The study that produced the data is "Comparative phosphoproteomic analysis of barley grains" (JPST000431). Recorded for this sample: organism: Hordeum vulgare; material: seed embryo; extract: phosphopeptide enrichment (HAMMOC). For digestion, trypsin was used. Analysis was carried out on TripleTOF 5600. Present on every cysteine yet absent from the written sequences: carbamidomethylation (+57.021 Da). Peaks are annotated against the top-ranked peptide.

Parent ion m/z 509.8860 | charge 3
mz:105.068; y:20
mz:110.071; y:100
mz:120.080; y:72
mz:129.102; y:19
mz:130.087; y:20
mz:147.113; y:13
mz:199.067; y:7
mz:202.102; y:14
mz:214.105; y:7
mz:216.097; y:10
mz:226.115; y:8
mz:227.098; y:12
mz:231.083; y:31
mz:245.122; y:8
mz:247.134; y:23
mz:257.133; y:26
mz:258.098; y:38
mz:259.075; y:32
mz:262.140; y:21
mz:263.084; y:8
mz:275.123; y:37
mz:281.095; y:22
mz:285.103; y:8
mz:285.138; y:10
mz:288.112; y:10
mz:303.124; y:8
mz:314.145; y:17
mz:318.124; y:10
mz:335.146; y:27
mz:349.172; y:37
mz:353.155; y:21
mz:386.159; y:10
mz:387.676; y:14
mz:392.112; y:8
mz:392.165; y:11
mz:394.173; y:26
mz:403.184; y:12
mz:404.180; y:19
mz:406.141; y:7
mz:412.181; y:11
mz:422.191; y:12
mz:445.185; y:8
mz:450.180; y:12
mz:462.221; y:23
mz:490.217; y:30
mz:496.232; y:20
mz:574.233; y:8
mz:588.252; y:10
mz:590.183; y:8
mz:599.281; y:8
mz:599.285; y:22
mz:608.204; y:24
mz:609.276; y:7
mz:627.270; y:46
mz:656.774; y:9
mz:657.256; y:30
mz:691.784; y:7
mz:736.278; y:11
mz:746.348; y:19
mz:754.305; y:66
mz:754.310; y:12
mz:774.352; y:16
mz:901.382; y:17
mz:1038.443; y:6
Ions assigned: 335.146 y_2+ +CR | 450.180 y_3+ +D | 275.123 y_4++ +V | 774.352 y_6+ +QP | 387.676 y_6++ | 754.305 b_6+ | 318.124 y_2-NH3+ | 406.141 b_3-H2O+ | 736.278 b_6-H2O+ | 588.252 b_10-H2O++
Likeliest peptide: KS[Phospho]QCVAQPVDCR
How sure: 45%
Not ruled out: HHQSSDDDSEKDK - 5%
Observed mass: 1526.636 Da